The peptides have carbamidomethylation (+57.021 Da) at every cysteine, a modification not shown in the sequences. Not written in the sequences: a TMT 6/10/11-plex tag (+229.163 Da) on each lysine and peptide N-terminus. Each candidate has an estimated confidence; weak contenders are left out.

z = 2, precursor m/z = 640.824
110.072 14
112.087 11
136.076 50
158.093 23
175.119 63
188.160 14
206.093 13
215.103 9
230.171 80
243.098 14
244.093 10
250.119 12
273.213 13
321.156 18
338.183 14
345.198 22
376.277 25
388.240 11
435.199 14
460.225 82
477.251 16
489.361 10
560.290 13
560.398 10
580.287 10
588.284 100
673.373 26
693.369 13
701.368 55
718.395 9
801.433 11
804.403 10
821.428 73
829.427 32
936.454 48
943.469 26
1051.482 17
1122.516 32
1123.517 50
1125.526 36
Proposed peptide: DDQLQNYR
Certainty: 99%
Modifications: only the fixed ones | Matched intensity: 73% | Bond coverage: 7 of 7 | Protein: Protein ERP1 (ERP1, Q05359) | Protein positions: 55-62 | Termini: one end was not made by the enzyme | Residues whose order the peaks leave open: none
Fragment ions: {"y1": 175.119, "y2": 338.183, "y4": 580.287, "y5": 693.369, "y6": 821.428, "y7": 936.454, "b1": 345.198, "b2": 460.225, "b3": 588.284, "b4": 701.368, "b5": 829.427, "b6": 943.469, "y1-NH3": 158.093, "y2-NH3": 321.156, "y3-NH3": 435.199, "y6-NH3": 804.403, "a3": 560.290, "a4": 673.373, "a5": 801.433, "int DQ": 244.093, "imm(R-NH3)": 112.087, "imm(Y)": 136.076, "cleaved tag": 230.171}

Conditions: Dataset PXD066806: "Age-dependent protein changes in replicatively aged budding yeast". Derived from Saccharomyces cerevisiae. Sample conditions: strain: BY4743 (diploid); material: isolated nuclei. Proteolysis: trypsin. Tandem mass spectra were obtained on Q Exactive.